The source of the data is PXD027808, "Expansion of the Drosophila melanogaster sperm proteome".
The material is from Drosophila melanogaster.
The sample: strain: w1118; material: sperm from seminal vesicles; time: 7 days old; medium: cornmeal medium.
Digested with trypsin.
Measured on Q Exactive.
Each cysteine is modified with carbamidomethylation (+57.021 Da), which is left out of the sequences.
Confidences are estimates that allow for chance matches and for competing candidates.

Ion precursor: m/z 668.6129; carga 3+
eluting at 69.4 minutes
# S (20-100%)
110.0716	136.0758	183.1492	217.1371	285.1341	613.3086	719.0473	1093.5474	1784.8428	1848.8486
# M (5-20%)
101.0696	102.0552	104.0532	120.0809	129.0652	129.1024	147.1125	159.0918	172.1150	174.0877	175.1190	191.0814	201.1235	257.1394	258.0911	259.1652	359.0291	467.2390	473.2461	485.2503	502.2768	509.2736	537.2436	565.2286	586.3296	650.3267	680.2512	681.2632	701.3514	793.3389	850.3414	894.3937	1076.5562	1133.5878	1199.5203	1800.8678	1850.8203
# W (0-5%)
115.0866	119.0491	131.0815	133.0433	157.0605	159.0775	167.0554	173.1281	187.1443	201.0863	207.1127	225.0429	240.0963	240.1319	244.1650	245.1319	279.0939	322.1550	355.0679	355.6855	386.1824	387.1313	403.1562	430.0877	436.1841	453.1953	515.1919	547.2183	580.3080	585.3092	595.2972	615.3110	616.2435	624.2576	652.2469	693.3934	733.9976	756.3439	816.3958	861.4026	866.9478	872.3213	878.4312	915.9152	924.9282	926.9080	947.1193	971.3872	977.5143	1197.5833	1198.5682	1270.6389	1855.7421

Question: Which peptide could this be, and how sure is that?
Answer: YWEHFSMETLDECEK
Estimated probability: 99%
Other possibilities: none in contention

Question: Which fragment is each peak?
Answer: {"102.0552": "imm(E)", "104.0532": "imm(M)", "110.0716": "imm(H)", "120.0809": "imm(F)", "129.1024": "y1-H2O", "133.0433": "imm(C(cam))", "136.0758": "imm(Y)", "147.1125": "y1", "159.0918": "imm(W)", "322.1550": "a2", "436.1841": "y3", "547.2183": "y4-H2O", "565.2286": "y4", "616.2435": "b4", "680.2512": "y5", "793.3389": "y6", "850.3414": "b6", "894.3937": "y7"}

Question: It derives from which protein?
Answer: Tektin (Tektin-A, Q9V3M9), residues 392 to 406.

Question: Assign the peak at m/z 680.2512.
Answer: The peak at m/z 680.2512 comes from y5, that is, the last 5 residues (DECEK), charge 1+.

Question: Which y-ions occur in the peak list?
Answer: y1, y3, y4, y5, y6 and y7.